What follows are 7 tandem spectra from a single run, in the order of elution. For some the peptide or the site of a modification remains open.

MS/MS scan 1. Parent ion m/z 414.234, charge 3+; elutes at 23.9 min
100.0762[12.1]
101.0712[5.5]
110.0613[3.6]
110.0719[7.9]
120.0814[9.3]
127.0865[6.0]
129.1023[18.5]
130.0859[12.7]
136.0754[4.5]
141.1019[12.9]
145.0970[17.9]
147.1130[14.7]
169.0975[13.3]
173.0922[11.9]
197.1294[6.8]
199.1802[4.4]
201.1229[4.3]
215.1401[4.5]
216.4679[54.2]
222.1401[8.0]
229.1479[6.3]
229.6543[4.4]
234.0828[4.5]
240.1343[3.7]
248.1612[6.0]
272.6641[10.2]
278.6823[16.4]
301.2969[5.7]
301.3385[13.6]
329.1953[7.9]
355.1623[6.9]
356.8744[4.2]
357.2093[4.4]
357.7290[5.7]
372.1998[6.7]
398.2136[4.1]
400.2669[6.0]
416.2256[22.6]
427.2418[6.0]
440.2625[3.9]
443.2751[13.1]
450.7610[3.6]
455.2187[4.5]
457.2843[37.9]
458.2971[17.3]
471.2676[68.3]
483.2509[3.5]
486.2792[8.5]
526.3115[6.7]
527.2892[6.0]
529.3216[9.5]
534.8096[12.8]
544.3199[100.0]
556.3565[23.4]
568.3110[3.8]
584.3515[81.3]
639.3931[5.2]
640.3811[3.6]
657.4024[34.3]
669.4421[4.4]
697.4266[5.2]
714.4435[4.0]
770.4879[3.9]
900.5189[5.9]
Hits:
1. ATPAADGKAPLTK - 99%
Source protein: Cell cycle exit and neuronal differentiation protein 1 (Cend1, Q9JKC6); Residues the ladder does not order: A1-T2, A5-D6, G7-A9, P10-L11
What each peak is: 129.1023 [y1-H2O]; 130.0859 [y1-NH3]; 145.0970 [a2]; 147.1130 [y1]; 173.0922 [b2]; 229.6543 [y4++]; 248.1612 [y2]; 356.8744 [y11+++]; 357.2093 [y11+++ isotope]; 357.7290 [y7++]; 450.7610 [y9++]; 458.2971 [y4]; 486.2792 [y10++]; 534.8096 [y11++]; 697.4266 [y7-NH3]; 714.4435 [y7]; 900.5189 [y9]

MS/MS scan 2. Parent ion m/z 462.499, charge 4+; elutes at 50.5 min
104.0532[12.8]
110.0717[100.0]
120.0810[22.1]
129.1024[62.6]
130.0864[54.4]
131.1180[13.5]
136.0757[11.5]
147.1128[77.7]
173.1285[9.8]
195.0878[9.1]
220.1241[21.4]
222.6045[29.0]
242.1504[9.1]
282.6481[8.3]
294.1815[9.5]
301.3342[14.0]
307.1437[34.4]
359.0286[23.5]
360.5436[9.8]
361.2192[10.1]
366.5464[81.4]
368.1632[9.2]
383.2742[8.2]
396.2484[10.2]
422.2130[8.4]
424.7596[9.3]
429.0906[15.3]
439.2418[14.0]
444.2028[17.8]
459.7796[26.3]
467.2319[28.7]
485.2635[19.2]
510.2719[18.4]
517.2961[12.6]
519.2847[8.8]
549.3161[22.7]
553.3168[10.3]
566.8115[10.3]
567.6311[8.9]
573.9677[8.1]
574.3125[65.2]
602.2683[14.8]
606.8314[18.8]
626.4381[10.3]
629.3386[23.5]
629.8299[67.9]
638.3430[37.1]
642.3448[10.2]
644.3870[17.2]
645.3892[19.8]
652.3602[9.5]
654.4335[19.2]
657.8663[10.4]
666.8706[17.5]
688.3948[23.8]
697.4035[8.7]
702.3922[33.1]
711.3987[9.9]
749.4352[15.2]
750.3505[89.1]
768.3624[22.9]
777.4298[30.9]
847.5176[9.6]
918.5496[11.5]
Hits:
1. GGD[Dehydrated]RVPADLRIISAHGCK - 85%
Source protein: Sodium/potassium-transporting ATPase subunit alpha-3 (Atp1a3, Q6PIC6); Residues the ladder does not order: G1-R4, L9-R10, G16-C17
What each peak is: 110.0717 [immonium H]; 129.1024 [y1-H2O]; 130.0864 [y1-NH3]; 147.1128 [y1]; 195.0878 [internal HG]; 222.6045 [y4++]; 282.6481 [b6++]; 307.1437 [y3]; 366.5464 [y10+++]; 368.1632 [b4]; 383.2742 [internal LRI]; 439.2418 [a5]; 444.2028 [y4]; 467.2319 [b5]; 510.2719 [b10++]; 549.3161 [y10++]; 566.8115 [b11++]; 567.6311 [b17+++]; 602.2683 [y6]; 606.8314 [y11++]; 642.3448 [y12++]; 657.8663 [b13-H2O++]; 666.8706 [b13++]; 702.3922 [b14++]; 750.3505 [b8]

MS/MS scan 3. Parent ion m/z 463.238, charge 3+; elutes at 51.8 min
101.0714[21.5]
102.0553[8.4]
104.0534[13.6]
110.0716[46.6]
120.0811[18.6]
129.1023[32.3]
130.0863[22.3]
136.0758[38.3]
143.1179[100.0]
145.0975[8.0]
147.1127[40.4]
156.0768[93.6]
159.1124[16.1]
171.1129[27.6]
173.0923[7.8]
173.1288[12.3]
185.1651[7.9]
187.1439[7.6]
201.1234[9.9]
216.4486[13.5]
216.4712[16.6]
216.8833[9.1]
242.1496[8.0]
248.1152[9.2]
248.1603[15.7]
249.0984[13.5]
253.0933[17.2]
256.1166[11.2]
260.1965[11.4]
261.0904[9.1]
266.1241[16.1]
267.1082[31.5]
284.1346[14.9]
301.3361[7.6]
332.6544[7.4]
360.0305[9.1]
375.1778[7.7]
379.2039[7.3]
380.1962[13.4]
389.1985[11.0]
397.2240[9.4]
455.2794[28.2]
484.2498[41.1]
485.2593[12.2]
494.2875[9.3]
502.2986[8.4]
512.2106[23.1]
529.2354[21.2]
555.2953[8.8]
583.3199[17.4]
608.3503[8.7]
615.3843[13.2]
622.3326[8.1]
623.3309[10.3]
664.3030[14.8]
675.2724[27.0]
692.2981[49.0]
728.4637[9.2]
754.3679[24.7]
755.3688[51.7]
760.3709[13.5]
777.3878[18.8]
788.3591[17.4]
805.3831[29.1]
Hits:
1. QERDYLVSLQH - 99%
Source protein: Traf2 and NCK-interacting protein kinase (Tnik, P83510); Residues the ladder does not order: Q1-D4, S8-L9
What each peak is: 101.0714 [a1]; 102.0553 [immonium E]; 110.0716 [immonium H]; 136.0758 [immonium Y]; 156.0768 [y1]; 256.1166 [b4-H2O++]; 266.1241 [y2-H2O]; 267.1082 [y2-NH3]; 284.1346 [y2]; 380.1962 [y3-NH3]; 484.2498 [y4]; 512.2106 [b4-NH3]; 529.2354 [b4]; 583.3199 [y5]; 664.3030 [a5]; 675.2724 [b5-NH3]; 692.2981 [b5]; 777.3878 [a6]; 788.3591 [b6-NH3]; 805.3831 [b6]

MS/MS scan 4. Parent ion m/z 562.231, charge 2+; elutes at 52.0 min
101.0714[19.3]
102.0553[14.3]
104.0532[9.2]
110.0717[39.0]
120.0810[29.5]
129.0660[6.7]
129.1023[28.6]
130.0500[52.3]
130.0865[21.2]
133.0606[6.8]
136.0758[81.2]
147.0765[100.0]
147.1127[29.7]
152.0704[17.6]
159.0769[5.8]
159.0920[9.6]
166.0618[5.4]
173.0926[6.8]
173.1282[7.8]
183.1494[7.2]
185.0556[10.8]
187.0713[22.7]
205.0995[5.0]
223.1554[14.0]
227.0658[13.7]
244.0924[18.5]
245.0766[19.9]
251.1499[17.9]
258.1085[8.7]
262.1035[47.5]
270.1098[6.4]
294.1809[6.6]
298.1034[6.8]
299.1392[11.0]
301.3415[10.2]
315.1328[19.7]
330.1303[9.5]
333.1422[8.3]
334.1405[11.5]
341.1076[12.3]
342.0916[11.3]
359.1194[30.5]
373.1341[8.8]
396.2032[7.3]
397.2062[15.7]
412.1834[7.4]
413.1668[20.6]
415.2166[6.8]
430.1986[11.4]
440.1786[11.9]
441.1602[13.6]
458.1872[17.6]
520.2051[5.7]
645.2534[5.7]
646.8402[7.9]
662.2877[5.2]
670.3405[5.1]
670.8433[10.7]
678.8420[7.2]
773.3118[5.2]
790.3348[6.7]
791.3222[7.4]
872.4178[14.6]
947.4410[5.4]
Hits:
1. QN[Deamidated]DVFGEADQ - 99%
Source protein: Rab GDP dissociation inhibitor alpha (Gdi1, P50396); Residues the ladder does not order: Q1-N2, F5-E7
What each peak is: 101.0714 [a1]; 102.0553 [immonium E]; 120.0810 [immonium F]; 129.0660 [y1-H2O]; 130.0500 [y1-NH3]; 147.0765 [y1]; 159.0769 [internal GE-CO]; 187.0713 [internal GE]; 227.0658 [b2-NH3]; 244.0924 [b2]; 245.0766 [y2-NH3]; 258.1085 [internal GEA]; 262.1035 [y2]; 315.1328 [y3-H2O]; 330.1303 [internal N[Deamidated]DV]; 333.1422 [y3]; 334.1405 [internal FGE]; 341.1076 [b3-H2O]; 342.0916 [b3-NH3]; 359.1194 [b3]; 373.1341 [internal GEAD]; 440.1786 [b4-H2O]; 441.1602 [b4-NH3]; 458.1872 [b4]; 645.2534 [b6-NH3]; 773.3118 [b7-H2O]; 791.3222 [b7]

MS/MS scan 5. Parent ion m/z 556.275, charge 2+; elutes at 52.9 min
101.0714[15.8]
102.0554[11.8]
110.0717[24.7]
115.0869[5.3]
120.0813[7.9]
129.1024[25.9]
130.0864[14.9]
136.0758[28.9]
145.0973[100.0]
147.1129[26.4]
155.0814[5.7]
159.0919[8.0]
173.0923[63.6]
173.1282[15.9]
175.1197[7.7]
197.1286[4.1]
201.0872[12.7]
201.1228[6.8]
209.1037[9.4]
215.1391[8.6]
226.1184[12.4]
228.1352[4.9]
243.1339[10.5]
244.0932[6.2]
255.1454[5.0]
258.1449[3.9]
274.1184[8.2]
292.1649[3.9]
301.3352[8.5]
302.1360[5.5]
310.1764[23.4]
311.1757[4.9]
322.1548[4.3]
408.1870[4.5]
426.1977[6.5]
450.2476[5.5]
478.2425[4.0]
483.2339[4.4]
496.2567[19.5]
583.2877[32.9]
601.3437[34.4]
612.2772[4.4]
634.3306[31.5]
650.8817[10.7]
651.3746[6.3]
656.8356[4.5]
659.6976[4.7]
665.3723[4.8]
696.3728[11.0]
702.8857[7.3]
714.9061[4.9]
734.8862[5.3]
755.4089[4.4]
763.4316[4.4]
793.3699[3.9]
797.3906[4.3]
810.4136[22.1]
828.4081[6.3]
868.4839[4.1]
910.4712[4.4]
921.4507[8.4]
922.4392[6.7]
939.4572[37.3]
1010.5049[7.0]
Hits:
1. TAENLSWYK - 99%
Source protein: Dynamin-1 (Dnm1, P39053); Residues the ladder does not order: T1-A2
What each peak is: 102.0554 [immonium E]; 129.1024 [y1-H2O]; 130.0864 [y1-NH3]; 136.0758 [immonium Y]; 145.0973 [a2]; 147.1129 [y1]; 155.0814 [b2-H2O]; 159.0919 [immonium W]; 173.0923 [b2]; 173.1282 [internal LS-CO]; 201.0872 [internal AE]; 201.1228 [internal LS]; 228.1352 [internal NL]; 244.0932 [internal EN]; 274.1184 [internal SW]; 292.1649 [y2-H2O]; 302.1360 [b3]; 310.1764 [y2]; 478.2425 [y3-H2O]; 496.2567 [y3]; 583.2877 [y4]; 696.3728 [y5]; 810.4136 [y6]; 921.4507 [y7-H2O]; 922.4392 [y7-NH3]; 939.4572 [y7]

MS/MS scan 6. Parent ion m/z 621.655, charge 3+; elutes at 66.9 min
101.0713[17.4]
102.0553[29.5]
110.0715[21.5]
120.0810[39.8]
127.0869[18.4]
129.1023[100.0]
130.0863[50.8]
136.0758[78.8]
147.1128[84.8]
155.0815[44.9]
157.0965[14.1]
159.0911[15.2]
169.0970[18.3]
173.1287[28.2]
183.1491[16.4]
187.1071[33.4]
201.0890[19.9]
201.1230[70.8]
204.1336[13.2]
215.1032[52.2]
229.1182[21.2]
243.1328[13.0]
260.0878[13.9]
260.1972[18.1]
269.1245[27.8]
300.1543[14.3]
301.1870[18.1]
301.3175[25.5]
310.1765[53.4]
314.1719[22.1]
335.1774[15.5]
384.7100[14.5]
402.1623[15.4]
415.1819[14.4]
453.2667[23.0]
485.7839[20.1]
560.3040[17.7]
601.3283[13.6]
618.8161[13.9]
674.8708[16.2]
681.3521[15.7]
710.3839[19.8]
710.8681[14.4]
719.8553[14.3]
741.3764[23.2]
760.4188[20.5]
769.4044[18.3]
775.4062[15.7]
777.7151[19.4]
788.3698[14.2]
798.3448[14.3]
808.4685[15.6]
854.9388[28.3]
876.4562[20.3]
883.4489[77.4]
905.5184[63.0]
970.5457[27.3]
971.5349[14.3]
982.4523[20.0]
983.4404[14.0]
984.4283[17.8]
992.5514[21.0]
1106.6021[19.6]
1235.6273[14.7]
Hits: unknown

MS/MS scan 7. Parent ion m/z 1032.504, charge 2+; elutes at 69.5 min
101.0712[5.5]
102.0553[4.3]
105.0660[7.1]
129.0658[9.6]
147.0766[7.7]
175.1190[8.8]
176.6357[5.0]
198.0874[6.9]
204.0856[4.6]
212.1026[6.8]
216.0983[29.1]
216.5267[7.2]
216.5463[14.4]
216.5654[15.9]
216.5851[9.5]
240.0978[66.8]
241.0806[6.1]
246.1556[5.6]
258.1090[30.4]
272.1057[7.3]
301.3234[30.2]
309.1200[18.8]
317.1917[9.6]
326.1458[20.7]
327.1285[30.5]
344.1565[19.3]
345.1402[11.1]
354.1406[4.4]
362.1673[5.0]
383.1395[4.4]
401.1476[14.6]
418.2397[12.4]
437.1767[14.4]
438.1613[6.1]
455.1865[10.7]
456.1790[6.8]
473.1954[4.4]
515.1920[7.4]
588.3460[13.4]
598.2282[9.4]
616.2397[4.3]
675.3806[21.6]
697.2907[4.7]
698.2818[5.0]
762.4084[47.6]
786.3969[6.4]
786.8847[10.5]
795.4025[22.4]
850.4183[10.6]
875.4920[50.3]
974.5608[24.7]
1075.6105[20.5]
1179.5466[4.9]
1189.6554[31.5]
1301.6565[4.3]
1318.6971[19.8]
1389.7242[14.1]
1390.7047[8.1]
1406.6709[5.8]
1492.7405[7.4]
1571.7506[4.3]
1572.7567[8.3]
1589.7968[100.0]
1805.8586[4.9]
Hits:
1. EQSQPCAENTVLSSGLTAAR with an M+2 precursor - 99%
Residues the ladder does not order: E1-Q2, G15-L16
What each peak is: 101.0712 [immonium Q]; 102.0553 [a1]; 175.1190 [y1]; 198.0874 [internal QS-H2O]; 216.0983 [internal QS]; 240.0978 [b2-H2O]; 241.0806 [b2-NH3]; 246.1556 [y2]; 258.1090 [b2]; 272.1057 [internal PCA]; 317.1917 [y3]; 326.1458 [internal QSQ-H2O]; 327.1285 [b3-H2O]; 344.1565 [internal QSQ]; 345.1402 [b3]; 401.1476 [internal PCAE]; 418.2397 [y4]; 455.1865 [b4-H2O]; 473.1954 [b4]; 515.1920 [internal PCAEN]; 588.3460 [y6]; 616.2397 [internal PCAENT]; 675.3806 [y7]; 762.4084 [y8]; 786.3969 [y16-H2O++]; 786.8847 [y16-NH3++]; 795.4025 [y16++]; 850.4183 [y17-H2O++]; 875.4920 [y9]; 974.5608 [y10]; 1075.6105 [y11]; 1189.6554 [y12]; 1301.6565 [y13-NH3]; 1318.6971 [y13]; 1389.7242 [y14]; 1492.7405 [y15]; 1572.7567 [y16-NH3]; 1589.7968 [y16]

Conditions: Organism of origin: Mus musculus. The sample: strain: C57BL/10J; extract: SDS lysate, MED FASP LysC and trypsin digest. Proteins were digested with trypsin. Tandem mass spectra were obtained on Q Exactive HF by means of HCD fragmentation.